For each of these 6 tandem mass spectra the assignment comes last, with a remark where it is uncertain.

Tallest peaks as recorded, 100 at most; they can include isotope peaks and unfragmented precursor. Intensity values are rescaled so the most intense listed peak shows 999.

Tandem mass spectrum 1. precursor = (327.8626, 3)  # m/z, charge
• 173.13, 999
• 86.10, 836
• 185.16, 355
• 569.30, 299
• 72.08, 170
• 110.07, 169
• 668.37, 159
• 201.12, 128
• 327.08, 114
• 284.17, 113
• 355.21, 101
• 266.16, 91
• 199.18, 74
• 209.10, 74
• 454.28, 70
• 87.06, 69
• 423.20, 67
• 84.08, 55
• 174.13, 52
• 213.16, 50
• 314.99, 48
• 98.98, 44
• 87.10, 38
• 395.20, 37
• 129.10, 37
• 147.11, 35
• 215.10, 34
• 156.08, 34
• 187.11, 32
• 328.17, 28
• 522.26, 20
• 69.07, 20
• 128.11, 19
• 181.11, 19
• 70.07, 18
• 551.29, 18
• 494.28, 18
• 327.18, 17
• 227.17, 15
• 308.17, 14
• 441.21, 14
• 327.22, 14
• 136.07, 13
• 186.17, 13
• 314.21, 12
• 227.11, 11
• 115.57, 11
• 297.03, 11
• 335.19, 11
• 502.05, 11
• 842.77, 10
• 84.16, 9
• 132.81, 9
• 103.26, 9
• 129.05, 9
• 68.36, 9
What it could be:
1) SLIVDVAHK (prob. 99%)
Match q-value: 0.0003
Protein: NmrA-like domain-containing protein (BJF96_g10301, A0AA44W7I1)
Position in protein: 160-168
Precursor neutral mass: 980.566 Da
Ions assigned:
173.13	a2
86.10	immonium L/I
185.16	internal-IV-CO
569.30	y5
72.08	immonium V
110.07	immonium H
668.37	y6
201.12	b2
284.17	y2
355.21	y3
266.16	y2-H2O
199.18	internal-LI-CO
209.10	internal-AH
454.28	y4
423.20	internal-DVAH
84.08	immonium K-NH3
174.13	a2 isotope
213.16	internal-IV
87.10	immonium L/I isotope
129.10	y1-H2O
147.11	y1
215.10	internal-VD
187.11	internal-VD-CO
181.11	internal-AH-CO
551.29	y5-H2O
227.17	internal-LI
308.17	internal-VAH
186.17	internal-IV-CO isotope
314.21	b3

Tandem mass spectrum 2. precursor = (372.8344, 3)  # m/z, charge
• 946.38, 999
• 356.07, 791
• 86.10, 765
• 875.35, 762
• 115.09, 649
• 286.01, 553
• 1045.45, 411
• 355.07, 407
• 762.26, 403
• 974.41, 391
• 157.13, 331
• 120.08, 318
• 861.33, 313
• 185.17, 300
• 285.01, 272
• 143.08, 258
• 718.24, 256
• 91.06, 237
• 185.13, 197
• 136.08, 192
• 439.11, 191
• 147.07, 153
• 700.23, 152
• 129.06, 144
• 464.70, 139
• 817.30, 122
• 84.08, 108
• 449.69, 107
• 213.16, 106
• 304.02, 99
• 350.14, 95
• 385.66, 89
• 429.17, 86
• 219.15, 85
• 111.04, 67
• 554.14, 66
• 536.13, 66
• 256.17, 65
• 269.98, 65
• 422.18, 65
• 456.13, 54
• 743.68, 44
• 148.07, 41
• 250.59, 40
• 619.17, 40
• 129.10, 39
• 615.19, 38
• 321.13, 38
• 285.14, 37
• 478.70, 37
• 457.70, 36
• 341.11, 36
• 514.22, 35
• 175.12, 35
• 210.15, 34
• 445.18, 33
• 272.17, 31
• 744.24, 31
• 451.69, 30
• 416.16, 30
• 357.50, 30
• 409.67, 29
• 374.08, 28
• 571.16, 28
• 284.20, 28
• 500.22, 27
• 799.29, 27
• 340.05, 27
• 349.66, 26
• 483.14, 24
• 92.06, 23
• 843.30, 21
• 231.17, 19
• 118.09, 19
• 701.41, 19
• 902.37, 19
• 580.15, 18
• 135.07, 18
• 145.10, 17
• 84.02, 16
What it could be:
1) AAIVFDDATGV, carrying a calcium ion in place of two protons (+37.947 Da) at an undetermined site (prob. 90%)
Protein: Enoyl reductase (ER) domain-containing protein (BJF96_g212, A0A2J8F1L9)
Position in protein: 342-352
Precursor neutral mass: 1115.481 Da
Ions assigned:
86.10	immonium L/I
115.09	a2
1045.45	y10
762.26	y7
974.41	y9
120.08	immonium F
861.33	y8
143.08	b2
256.17	b3
615.19	y6
284.20	internal-AIV
340.05	internal-DD[Cation:Ca]A
118.09	y1

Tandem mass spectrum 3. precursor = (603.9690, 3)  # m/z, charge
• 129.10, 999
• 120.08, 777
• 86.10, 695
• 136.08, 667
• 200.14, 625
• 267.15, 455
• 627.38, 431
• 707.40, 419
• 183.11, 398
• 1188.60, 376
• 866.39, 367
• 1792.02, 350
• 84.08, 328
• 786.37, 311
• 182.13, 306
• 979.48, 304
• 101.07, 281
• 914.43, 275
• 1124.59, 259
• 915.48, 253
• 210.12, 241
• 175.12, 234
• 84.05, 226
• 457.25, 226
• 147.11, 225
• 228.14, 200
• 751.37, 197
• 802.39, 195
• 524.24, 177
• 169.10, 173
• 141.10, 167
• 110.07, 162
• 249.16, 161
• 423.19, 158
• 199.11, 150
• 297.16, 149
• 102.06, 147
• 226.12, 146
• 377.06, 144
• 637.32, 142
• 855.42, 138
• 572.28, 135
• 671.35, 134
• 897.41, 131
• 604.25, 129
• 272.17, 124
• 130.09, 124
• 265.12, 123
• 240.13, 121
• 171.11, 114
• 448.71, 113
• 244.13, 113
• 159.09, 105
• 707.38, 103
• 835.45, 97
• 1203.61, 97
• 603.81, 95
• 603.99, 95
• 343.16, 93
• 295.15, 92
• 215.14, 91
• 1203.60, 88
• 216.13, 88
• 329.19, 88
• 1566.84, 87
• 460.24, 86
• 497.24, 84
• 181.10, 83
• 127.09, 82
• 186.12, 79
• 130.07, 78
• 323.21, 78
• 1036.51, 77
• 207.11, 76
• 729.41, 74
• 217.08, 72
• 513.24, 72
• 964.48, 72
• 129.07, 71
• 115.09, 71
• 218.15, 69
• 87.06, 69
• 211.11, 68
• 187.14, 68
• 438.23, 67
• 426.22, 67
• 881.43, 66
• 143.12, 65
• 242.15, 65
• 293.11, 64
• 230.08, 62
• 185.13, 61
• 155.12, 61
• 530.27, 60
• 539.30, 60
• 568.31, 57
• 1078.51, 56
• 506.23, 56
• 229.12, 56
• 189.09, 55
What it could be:
1) [Carbamidomethyl]-VSFDTPAAEQPALHNR (prob. 70%)
Precursor neutral mass: 1808.885 Da
Ions assigned:
129.10	a1
120.08	immonium F
86.10	immonium L/I
707.40	y6
101.07	immonium Q
175.12	y1
84.05	immonium E-H2O
110.07	immonium H
297.16	y5-NH3++
102.06	immonium E
226.12	b2-H2O
240.13	internal-PAA
244.13	b2
835.45	y7
1203.61	y11
216.13	a2
497.24	internal-PAAEQ
964.48	y8
87.06	immonium N
426.22	y3
539.30	y4
506.23	b4

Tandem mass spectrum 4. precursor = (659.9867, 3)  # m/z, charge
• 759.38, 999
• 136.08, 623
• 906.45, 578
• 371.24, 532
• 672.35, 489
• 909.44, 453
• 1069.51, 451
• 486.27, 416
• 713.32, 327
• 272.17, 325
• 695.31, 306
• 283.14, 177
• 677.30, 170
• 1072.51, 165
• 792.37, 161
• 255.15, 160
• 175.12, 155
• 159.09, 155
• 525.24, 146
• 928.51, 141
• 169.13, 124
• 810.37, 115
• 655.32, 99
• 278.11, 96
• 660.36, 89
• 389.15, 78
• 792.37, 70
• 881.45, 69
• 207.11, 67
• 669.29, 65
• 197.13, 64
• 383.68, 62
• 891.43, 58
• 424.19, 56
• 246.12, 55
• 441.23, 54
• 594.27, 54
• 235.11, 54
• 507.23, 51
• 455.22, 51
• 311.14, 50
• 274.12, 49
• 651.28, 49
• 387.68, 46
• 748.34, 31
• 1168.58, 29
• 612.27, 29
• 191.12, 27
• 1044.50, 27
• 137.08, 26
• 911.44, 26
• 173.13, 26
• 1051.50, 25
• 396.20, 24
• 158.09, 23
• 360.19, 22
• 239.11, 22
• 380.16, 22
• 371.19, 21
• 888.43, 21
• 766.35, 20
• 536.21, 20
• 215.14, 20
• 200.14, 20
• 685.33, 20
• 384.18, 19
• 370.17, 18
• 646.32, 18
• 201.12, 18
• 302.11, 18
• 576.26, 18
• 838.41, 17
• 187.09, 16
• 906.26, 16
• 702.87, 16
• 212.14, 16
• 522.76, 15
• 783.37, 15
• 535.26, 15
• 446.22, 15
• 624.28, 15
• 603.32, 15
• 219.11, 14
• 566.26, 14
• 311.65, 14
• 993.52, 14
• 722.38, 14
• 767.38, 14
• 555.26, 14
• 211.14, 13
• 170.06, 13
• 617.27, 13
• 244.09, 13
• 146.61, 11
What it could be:
1) ASQHTSTPVYFSWDVPR (prob. 99%)
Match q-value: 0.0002
Precursor neutral mass: 1976.938 Da
Ions assigned:
759.38	y6
136.08	immonium Y
906.45	y7
371.24	y3
672.35	y5
909.44	b9
1069.51	y8
486.27	y4
713.32	b7
272.17	y2
695.31	b7-H2O
283.14	internal-YF-CO
1072.51	b10
792.37	b8-H2O
255.15	y2-NH3
175.12	y1
159.09	immonium W
525.24	b5
169.13	internal-PV-CO
810.37	b8
655.32	y5-NH3
389.15	internal-SWD
881.45	a9
207.11	internal-FS-CO
197.13	internal-PV
891.43	b9-H2O
424.19	b4
246.12	internal-SW-CO
594.27	b6-H2O
235.11	internal-FS
507.23	b5-H2O
455.22	b9++
311.14	internal-YF
274.12	internal-SW
1168.58	y9
612.27	b6
1044.50	a10
137.08	immonium Y isotope
1051.50	y8-H2O
396.20	a4
158.09	y1-NH3
360.19	internal-PVY
371.19	y6-H2O++
536.21	internal-FSWD
685.33	a7
302.11	internal-WD
535.26	y8++
446.22	b9-H2O++

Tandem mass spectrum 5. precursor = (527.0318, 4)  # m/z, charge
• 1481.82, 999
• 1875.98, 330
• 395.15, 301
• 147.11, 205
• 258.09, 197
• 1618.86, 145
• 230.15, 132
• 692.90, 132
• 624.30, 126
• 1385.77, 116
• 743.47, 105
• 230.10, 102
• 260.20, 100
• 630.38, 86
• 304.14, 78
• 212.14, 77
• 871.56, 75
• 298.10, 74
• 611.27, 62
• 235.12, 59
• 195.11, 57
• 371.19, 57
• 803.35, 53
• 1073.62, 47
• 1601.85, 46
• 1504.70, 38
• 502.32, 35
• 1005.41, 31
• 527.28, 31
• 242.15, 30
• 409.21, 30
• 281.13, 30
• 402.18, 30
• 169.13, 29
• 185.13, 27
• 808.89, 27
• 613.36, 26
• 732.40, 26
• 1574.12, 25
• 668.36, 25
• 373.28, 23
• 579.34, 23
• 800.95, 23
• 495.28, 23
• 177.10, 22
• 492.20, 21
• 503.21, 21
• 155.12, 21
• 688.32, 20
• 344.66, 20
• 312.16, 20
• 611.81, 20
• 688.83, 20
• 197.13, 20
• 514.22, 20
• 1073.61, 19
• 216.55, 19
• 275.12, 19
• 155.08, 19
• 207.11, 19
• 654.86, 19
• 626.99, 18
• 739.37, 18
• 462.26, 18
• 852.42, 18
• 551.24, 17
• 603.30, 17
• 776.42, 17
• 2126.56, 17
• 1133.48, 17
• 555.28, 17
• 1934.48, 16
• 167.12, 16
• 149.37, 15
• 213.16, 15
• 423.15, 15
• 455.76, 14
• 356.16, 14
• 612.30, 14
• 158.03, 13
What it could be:
1) TKPC[Carbamidomethyl]HPPVDSDKLQELIK (prob. 99%)
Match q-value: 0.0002
Precursor neutral mass: 2104.098 Da
Ions assigned:
1481.82	y13
1875.98	y16
395.15	internal-PC[Carbamidomethyl]H
147.11	y1
258.09	internal-PC[Carbamidomethyl]
230.15	b2
624.30	b5
743.47	y6
230.10	internal-PC[Carbamidomethyl]-CO
260.20	y2
630.38	y5
304.14	b5-NH3++
212.14	b2-H2O
871.56	y7
298.10	internal-C[Carbamidomethyl]H
611.27	internal-PPVDSD
235.12	b4-H2O++
195.11	internal-PP
371.19	internal-LQE
1073.62	y9
1601.85	y14-NH3
502.32	y4
242.15	internal-LQ
409.21	internal-PPVD
169.13	internal-PV-CO
613.36	y5-NH3
732.40	y13-H2O++
373.28	y3
800.95	y14-H2O++
492.20	internal-PC[Carbamidomethyl]HP
312.16	internal-PVD
197.13	internal-PV
514.22	internal-PVDSD
462.26	y12+++
167.12	internal-PP-CO

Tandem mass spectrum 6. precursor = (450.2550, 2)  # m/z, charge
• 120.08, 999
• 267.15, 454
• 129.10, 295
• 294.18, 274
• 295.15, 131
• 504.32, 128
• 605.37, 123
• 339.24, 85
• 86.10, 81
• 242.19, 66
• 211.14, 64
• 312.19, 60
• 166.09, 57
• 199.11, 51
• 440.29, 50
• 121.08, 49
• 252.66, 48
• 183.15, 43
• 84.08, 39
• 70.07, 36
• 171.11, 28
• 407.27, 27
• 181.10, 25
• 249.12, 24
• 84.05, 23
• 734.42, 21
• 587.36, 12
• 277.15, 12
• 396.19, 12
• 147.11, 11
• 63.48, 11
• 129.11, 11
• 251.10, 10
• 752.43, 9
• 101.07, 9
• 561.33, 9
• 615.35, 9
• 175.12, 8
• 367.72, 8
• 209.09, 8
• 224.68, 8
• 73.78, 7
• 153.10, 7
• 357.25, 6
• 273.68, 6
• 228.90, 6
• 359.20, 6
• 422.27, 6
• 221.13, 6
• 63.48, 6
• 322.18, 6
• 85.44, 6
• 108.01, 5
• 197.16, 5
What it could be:
1) FFTPLKF (prob. 98%)
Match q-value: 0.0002
Protein: 60S ribosomal protein L27 (BJF96_g5048, A0A2J8EWI2)
Position in protein: 129-135
Precursor neutral mass: 898.495 Da
Ions assigned:
120.08	immonium F
267.15	a2
294.18	y2
295.15	b2
504.32	y4
605.37	y5
339.24	internal-PLK
86.10	immonium L/I
242.19	internal-LK
211.14	internal-PL
312.19	internal-TPL
166.09	y1
199.11	internal-TP
440.29	internal-TPLK
121.08	immonium F isotope
252.66	y4++
183.15	internal-PL-CO
84.08	immonium K-NH3
70.07	immonium P
171.11	internal-TP-CO
407.27	y3
181.10	internal-TP-H2O
249.12	internal-FT
734.42	b6
587.36	y5-H2O
277.15	y2-NH3
396.19	b3
752.43	y6
367.72	b6++
359.20	b6-NH3++
221.13	internal-FT-CO

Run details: Species: Verticillium dahliae JR2. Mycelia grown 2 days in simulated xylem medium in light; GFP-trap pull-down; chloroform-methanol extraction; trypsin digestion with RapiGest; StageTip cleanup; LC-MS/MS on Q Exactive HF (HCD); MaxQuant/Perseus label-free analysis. The protease used was trypsin. Acquired on Q Exactive HF. Processing: isotope clusters collapsed and converted to charge 1; other peaks left as measured.